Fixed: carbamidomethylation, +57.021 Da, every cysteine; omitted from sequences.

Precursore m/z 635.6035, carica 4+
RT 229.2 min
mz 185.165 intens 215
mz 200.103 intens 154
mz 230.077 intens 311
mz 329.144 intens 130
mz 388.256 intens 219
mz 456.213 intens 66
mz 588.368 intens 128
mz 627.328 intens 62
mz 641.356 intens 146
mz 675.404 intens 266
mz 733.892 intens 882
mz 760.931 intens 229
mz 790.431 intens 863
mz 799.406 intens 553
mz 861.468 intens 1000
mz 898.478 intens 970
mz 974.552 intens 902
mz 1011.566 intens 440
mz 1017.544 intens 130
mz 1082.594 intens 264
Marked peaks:
a2 185.165
int. AQ 200.103
y4 388.256
y6 588.368
b11 2+ 641.356
y7 675.404
b13 2+ 733.892
y8 790.431
b6 799.406
y9 861.468
b7 898.478
y10 974.552
b8 1011.566
b9 1082.594
Possible peptides:
* VLDREWVLAQANAVLADSTVAAVK [very strong]
Mods: none
Calculated mass: 2538.3806 Da
Mass error: +1.7 ppm
Explained intensity: 88%
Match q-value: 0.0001
Protein: hydroxymethylpyrimidine kinase (thiD, Q88DP2)
Location: 58-81
Measured neutral mass: 2538.385 Da
Residues the ladder does not order: V1-W6, Q10-A11, N12-A13, T19-V20, A21-K24

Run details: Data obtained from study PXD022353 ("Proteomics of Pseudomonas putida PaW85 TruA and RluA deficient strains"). Sample source (organism): Pseudomonas putida KT2440. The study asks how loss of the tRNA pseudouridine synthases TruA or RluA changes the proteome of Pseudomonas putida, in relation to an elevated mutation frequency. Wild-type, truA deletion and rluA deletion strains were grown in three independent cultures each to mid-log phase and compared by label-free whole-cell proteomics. Recorded for this sample: strain: PaW85 (KT2440 isogenic); material: whole cells; genotype: wild type; medium: M9 glucose + casamino acids; time: mid-log phase. Protease: trypsin. The measurements were made on LTQ Orbitrap XL.